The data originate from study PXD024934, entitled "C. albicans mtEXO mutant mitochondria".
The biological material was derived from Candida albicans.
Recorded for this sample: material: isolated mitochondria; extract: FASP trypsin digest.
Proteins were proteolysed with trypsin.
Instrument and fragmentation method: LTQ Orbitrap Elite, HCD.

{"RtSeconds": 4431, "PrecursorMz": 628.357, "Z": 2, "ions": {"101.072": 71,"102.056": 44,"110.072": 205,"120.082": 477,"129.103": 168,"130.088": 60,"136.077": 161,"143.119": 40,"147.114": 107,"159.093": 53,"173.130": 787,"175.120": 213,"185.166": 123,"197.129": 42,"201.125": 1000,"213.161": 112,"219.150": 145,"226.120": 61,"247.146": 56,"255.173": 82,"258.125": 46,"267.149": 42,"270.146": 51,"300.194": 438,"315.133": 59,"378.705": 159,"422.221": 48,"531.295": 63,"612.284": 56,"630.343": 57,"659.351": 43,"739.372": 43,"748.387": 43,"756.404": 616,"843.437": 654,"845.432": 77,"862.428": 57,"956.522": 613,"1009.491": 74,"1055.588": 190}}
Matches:
1. SLVLSPQNIER [almost certain, 99%]
Formula: C54H94N16O18; Calculated mass: 1254.6932 Da; Explained intensity: 71%; Bonds covered: 7 of 10; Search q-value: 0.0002; Protein: Protein kinase (ABC1, A0A1D8PCI9); Residues: 173-183; Precursor neutral mass: 1254.699 Da
Fragment matches:
101.07: Q immonium
102.06: E immonium
173.13: a2
175.12: y1
185.17: int(LV-CO)
201.13: b2
213.16: int(LV)
226.12: int(PQ)
300.19: b3
378.71: y6(2+)
422.22: y7(2+)
531.30: y4
659.35: y5
739.37: y6-NH3
756.40: y6
843.44: y7
956.52: y8
1055.59: y9